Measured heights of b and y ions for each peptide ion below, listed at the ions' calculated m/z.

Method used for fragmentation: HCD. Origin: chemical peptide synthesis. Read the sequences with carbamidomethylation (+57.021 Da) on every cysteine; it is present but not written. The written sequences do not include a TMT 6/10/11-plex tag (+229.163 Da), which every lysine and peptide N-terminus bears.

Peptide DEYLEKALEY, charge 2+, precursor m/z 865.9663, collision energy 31
345.197 26 b1
474.240 27 b2
618.847 32 b6^2
637.303 20 b3
654.366 56 b7^2
710.908 62 b8^2
750.387 20 b4
775.429 100 b9^2
852.503 22 y5
879.430 34 b5
981.545 15 y6
1094.630 12 y7
1236.688 4 b6
1257.693 17 y8
1386.735 11 y9

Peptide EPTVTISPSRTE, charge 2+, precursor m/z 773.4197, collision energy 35
148.060 3 y1
249.108 5 y2
359.213 100 b1
456.266 4 b2
557.313 5 b3
589.294 8 y5
649.369 31 b10^2
656.382 12 b4
676.326 12 y6
699.893 22 b11^2
757.429 13 b5
789.410 8 y7
870.513 11 b6
890.458 13 y8
957.545 14 b7
989.526 4 y9
1090.574 5 y10
1187.627 59 y11

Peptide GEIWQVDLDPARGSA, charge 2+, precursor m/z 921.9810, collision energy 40
287.192 6 b1
390.210 3 y4
416.234 45 b2
461.247 2 y5
529.318 24 b3
558.299 100 y6
673.326 1 y7
715.398 11 b4
786.410 4 y8
843.456 11 b5
942.525 3 b6
1000.506 1 y10
1057.552 6 b7
1285.663 4 b9

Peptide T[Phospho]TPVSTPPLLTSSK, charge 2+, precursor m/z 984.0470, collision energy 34
376.276 15 y1
411.184 28 b1
463.308 15 y2
512.232 11 b2
536.334 19 y8^2
550.340 18 y3
651.387 24 y4
708.353 8 b4
728.435 2 y12^2
764.472 14 y5
778.958 2 y13^2
877.556 4 y6
896.433 3 b6
974.608 15 y7
1071.661 100 y8
1172.709 12 y9
1259.741 15 y10
1358.809 2 y11
1455.862 28 y12
1556.910 8 y13

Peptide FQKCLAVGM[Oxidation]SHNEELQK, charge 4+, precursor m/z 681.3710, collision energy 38
376.276 58 y1
377.239 8 b1
431.781 14 b3^2
504.334 43 y2
505.297 7 b2
511.797 36 b4^2
563.806 3 y7^2
568.339 56 b5^2
603.857 93 b6^2
617.418 30 y3
653.391 36 b7^2
681.902 100 b8^2
746.461 21 y4
755.420 7 b9^2
862.555 4 b3
875.504 17 y5
989.547 15 y6
1022.586 4 b4
1305.775 4 b7

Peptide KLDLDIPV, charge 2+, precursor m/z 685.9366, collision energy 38
215.139 33 y2
464.815 2 b4^2
522.329 100 b5^2
578.871 8 b6^2
587.428 2 b1
627.397 1 b7^2
815.539 3 b3
1043.650 17 b5
1156.734 2 b6

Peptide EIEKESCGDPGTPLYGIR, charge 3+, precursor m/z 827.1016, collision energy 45
175.119 37 y1
288.203 3 y2
345.224 7 y3
359.213 47 b1
472.297 16 b2
479.802 4 b4^2
508.288 8 y4
544.324 11 b5^2
587.840 5 b6^2
601.339 21 b3
621.372 3 y5
667.855 2 b7^2
696.366 3 b8^2
718.425 20 y6
753.879 39 b9^2
819.472 2 y7
830.916 5 b11^2
876.494 4 y8
881.440 1 b12^2
973.547 100 y9
1087.640 1 b5
1145.595 1 y11
1305.626 2 y12
1392.658 1 y13
1506.751 2 b9

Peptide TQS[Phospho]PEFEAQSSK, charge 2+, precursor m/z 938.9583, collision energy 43
331.218 100 b1
376.276 53 y1
459.276 58 b2
463.308 33 y2
550.340 37 y3
678.398 11 y4
749.435 20 y5
878.478 8 y6
1025.547 7 y7
1251.642 5 y9

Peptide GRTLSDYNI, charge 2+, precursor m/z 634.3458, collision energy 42
132.102 3 y1
246.145 3 y2
287.192 1 b1
329.216 1 b4^2
372.732 4 b5^2
430.245 100 b6^2
443.293 2 b2
511.777 6 b7^2
568.799 8 b8^2
744.457 1 b5
859.484 15 b6
1022.547 1 b7
1136.590 1 b8

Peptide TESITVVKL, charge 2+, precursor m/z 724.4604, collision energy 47
331.218 47 b1
460.260 79 b2
489.360 39 y2
547.292 100 b3
588.428 23 y3
660.377 49 b4
687.497 9 y4
761.424 65 b5
788.544 11 y5
860.493 19 b6
901.628 2 y6
959.561 8 b7
988.660 2 y7
1117.703 2 y8

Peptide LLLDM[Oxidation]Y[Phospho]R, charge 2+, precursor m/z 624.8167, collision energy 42
175.119 63 y1
343.254 100 b1
418.149 26 y2
456.338 76 b2
565.184 5 y3
569.422 31 b3
684.449 88 b4
793.295 1 y5
831.485 2 b5
906.379 1 y6
1074.514 2 b6

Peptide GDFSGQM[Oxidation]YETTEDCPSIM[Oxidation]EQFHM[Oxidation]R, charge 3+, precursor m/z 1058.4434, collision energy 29
175.119 17 y1
287.192 2 b1
322.154 18 y2
367.674 2 y5^2
402.219 18 b2
459.213 27 y3
505.713 9 y7^2
549.287 17 b3
562.255 4 y8^2
605.771 6 y9^2
606.282 19 y4
636.319 29 b4
654.297 40 y10^2
693.341 23 b5
734.312 40 y11^2
791.826 4 y12^2
821.399 100 b6
856.347 4 y13^2
863.383 21 y6
906.871 4 y14^2
957.395 4 y15^2
968.435 79 b7
1010.418 29 y7
1123.502 5 y8
1131.498 33 b8
1210.534 10 y9
1260.540 55 b9
1307.587 44 y10
1361.588 23 b10
1462.636 7 b11
1467.618 12 y11
1582.645 9 y12
1591.678 9 b12
1706.705 20 b13
1711.687 9 y13
1812.735 4 y14
1866.736 10 b14